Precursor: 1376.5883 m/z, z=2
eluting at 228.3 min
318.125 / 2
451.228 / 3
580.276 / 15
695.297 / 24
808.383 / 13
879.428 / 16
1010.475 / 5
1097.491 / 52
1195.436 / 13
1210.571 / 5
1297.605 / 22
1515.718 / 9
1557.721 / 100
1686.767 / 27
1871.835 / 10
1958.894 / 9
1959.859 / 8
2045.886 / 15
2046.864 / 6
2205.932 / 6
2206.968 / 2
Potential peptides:
  MWSAAC[+57.0215]SSGQEPYSISMAIDEFER: very strong
Chemical formula: C117H174N30O41S3; Monoisotopic mass: 2751.1615 Da; Protein: Chemotaxis protein methyltransferase Cher2 (cheR2, Q88ER1); Position in protein: 106-129
Peaks accounted for: 1557.721 (y13); 1097.491 (y9); 1686.767 (y14); 695.297 (y5); 1297.605 (y11); 879.428 (y7); 580.276 (y4); 2045.886 (y18); 808.383 (y6); 1195.436 (b11); 1871.835 (y16); 1958.894 (y17); 2205.932 (y19); 1210.571 (y10); 451.228 (y3); 318.125 (b2)

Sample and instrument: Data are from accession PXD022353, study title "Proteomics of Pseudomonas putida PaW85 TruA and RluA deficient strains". The sample derives from Pseudomonas putida KT2440. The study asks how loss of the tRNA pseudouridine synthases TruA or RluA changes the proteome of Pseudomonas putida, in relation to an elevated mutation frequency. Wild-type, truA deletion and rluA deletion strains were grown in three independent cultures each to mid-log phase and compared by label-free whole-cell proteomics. The sample: strain: PaW85 (KT2440 isogenic); material: whole cells; genotype: wild type; medium: M9 glucose + casamino acids; time: mid-log phase. The enzyme used for digestion was trypsin. Instrument used: LTQ Orbitrap XL.